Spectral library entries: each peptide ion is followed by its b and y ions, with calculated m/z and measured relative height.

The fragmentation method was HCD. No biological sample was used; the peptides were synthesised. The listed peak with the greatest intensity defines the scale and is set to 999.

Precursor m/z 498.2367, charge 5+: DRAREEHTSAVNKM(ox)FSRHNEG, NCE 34
298.811 = 272 [b7(3+)];
314.662 = 61 [b5(2+)];
319.125 = 30 [y3];
332.493 = 242 [b8(3+)];
350.162 = 61 [y6(2+)];
361.504 = 212 [b9(3+)];
379.183 = 545 [b6(2+)];
385.183 = 91 [b10(3+)];
412.524 = 30 [y10(3+)];
418.206 = 91 [b11(3+)];
423.696 = 30 [y7(2+)];
447.712 = 999 [b7(2+)];
497.214 = 61 [y8(2+)];
498.236 = 787 [b8(2+)];
541.752 = 272 [b9(2+)];
561.261 = 151 [y9(2+)];
577.271 = 848 [b10(2+)];
596.953 = 30 [b15(3+)];
612.285 = 30 [y5];
618.283 = 363 [y10(2+)];
626.805 = 212 [b11(2+)];
628.316 = 61 [b5];
667.817 = 121 [y11(2+)];
683.827 = 151 [b12(2+)];
699.317 = 91 [y6];
703.336 = 121 [y12(2+)];
746.852 = 91 [y13(2+)];
747.874 = 61 [b13(2+)];
846.385 = 121 [y7];
930.426 = 30 [y16(2+)]

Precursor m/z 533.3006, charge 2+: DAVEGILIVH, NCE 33
156.077 = 719 [y1];
187.071 = 999 [b2];
255.145 = 769 [y2];
286.140 = 450 [b3];
368.229 = 310 [y3];
415.182 = 40 [b4];
472.204 = 50 [b5];
481.313 = 350 [y4];
594.397 = 80 [y5];
651.419 = 709 [y6];
780.461 = 619 [y7];
879.530 = 110 [y8]

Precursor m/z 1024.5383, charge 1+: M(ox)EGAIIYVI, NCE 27
231.170 = 50 [y2];
277.085 = 180 [b2];
334.107 = 150 [b3];
405.144 = 939 [b4];
518.228 = 999 [b5];
631.312 = 460 [b6];
794.375 = 400 [b7];
893.444 = 180 [b8]

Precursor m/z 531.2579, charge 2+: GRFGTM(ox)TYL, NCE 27
132.102 = 250 [y1];
214.130 = 50 [b2];
295.165 = 340 [y2];
333.655 = 120 [b6(2+)];
384.179 = 240 [b7(2+)];
396.213 = 30 [y3];
418.220 = 40 [b4];
465.711 = 90 [b8(2+)];
519.267 = 90 [b5];
666.303 = 320 [b6];
767.350 = 999 [b7];
930.414 = 330 [b8]

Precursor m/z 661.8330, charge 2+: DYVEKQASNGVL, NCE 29
132.102 = 250 [y1];
231.170 = 150 [y2];
279.098 = 999 [b2];
288.192 = 30 [y3];
378.166 = 330 [b3];
417.703 = 10 [b7(2+)];
461.219 = 20 [b8(2+)];
489.267 = 30 [y5];
507.209 = 130 [b4];
518.241 = 50 [b9(2+)];
546.751 = 899 [b10(2+)];
560.304 = 10 [y6];
596.286 = 120 [b11(2+)];
635.304 = 50 [b5];
688.362 = 20 [y7];
763.362 = 110 [b6];
816.457 = 100 [y8];
834.399 = 160 [b7];
921.431 = 90 [b8];
945.500 = 170 [y9];
1035.474 = 50 [b9];
1044.568 = 90 [y10];
1092.496 = 549 [b10];
1191.564 = 40 [b11]

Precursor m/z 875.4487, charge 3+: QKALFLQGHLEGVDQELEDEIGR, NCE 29
110.071 = 154 [Imm-H];
175.119 = 154 [y1];
232.140 = 230 [y2];
328.198 = 230 [b3];
345.224 = 230 [y3];
474.267 = 307 [y4];
589.294 = 384 [y5];
711.399 = 77 [b13(2+)];
718.337 = 692 [y6];
768.912 = 230 [b14(2+)];
801.386 = 154 [y14(2+)];
831.421 = 999 [y7];
897.463 = 77 [b16(2+)];
898.427 = 307 [y16(2+)];
960.463 = 615 [y8];
962.456 = 307 [y17(2+)];
1018.998 = 538 [y18(2+)];
1088.522 = 538 [y9];
1092.532 = 615 [y19(2+)];
1149.074 = 538 [y20(2+)];
1184.593 = 845 [y21(2+)];
1203.549 = 692 [y10];
1248.640 = 77 [y22(2+)];
1302.617 = 154 [y11];
1359.639 = 692 [y12];
1488.681 = 384 [y13];
1601.765 = 154 [y14];
1795.846 = 77 [y16]

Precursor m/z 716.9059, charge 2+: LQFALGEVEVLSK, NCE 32
147.113 = 40 [y1];
234.145 = 130 [y2];
242.150 = 999 [b2];
347.229 = 170 [y3];
389.218 = 280 [b3];
446.297 = 160 [y4];
460.255 = 130 [b4];
487.282 = 10 [y9(2+)];
573.340 = 20 [b5];
575.340 = 130 [y5];
674.408 = 120 [y6];
803.451 = 80 [y7];
860.472 = 599 [y8];
973.556 = 320 [y9];
1044.594 = 280 [y10];
1191.662 = 539 [y11]

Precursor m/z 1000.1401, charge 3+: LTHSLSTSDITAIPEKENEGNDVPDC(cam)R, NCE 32
175.119 = 90 [y1];
215.139 = 30 [b2];
335.150 = 999 [y2];
352.198 = 290 [b3];
439.230 = 220 [b4];
471.730 = 90 [b9(2+)];
547.229 = 609 [y4];
552.314 = 90 [b5];
639.346 = 70 [b6];
646.298 = 539 [y5];
716.810 = 120 [y12(2+)];
761.325 = 70 [y6];
829.857 = 729 [y14(2+)];
886.399 = 140 [y15(2+)];
932.389 = 240 [y8];
942.453 = 310 [b9];
972.442 = 220 [y17(2+)];
1028.984 = 60 [y18(2+)];
1055.537 = 210 [b10];
1061.432 = 100 [y9];
1130.013 = 70 [y20(2+)];
1156.584 = 70 [b11];
1175.475 = 190 [y10];
1177.061 = 60 [b22(2+)];
1180.537 = 100 [y21(2+)];
1224.053 = 160 [y22(2+)];
1227.622 = 230 [b12];
1280.595 = 100 [y23(2+)];
1304.517 = 210 [y11];
1324.111 = 120 [y24(2+)];
1340.706 = 260 [b13];
1432.612 = 90 [y12];
1561.655 = 90 [y13];
1658.708 = 769 [y14];
1771.792 = 60 [y15]

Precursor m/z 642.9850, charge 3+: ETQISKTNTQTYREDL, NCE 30
132.102 = 70 [y1];
231.098 = 120 [b2];
247.129 = 40 [y2];
359.156 = 130 [b3];
398.695 = 20 [y6(2+)];
462.725 = 20 [y7(2+)];
472.240 = 30 [b4];
513.249 = 20 [y8(2+)];
532.273 = 220 [y4];
566.286 = 20 [b10(2+)];
620.794 = 20 [y10(2+)];
684.841 = 180 [y11(2+)];
695.336 = 340 [y5];
728.357 = 999 [y12(2+)];
776.392 = 170 [b13(2+)];
784.899 = 519 [y13(2+)];
796.384 = 769 [y6];
840.913 = 280 [b14(2+)];
848.929 = 200 [y14(2+)];
898.427 = 30 [b15(2+)];
899.453 = 30 [y15(2+)];
902.458 = 20 [b8];
924.442 = 240 [y7];
1025.490 = 100 [y8];
1139.533 = 70 [y9];
1240.580 = 150 [y10];
1455.707 = 20 [y12]

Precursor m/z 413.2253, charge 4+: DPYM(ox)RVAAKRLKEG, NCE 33
205.082 = 25 [y2];
213.087 = 86 [b2];
333.177 = 25 [y3];
376.572 = 136 [y10(3+)];
401.251 = 136 [y7(2+)];
425.584 = 555 [y11(3+)];
436.769 = 197 [y8(2+)];
446.261 = 25 [y4];
479.938 = 999 [y12(3+)];
486.303 = 49 [y9(2+)];
512.289 = 247 [y13(3+)];
564.354 = 25 [y10(2+)];
602.362 = 25 [y5];
637.872 = 37 [y11(2+)];
719.403 = 49 [y12(2+)];
730.457 = 25 [y6];
801.494 = 25 [y7]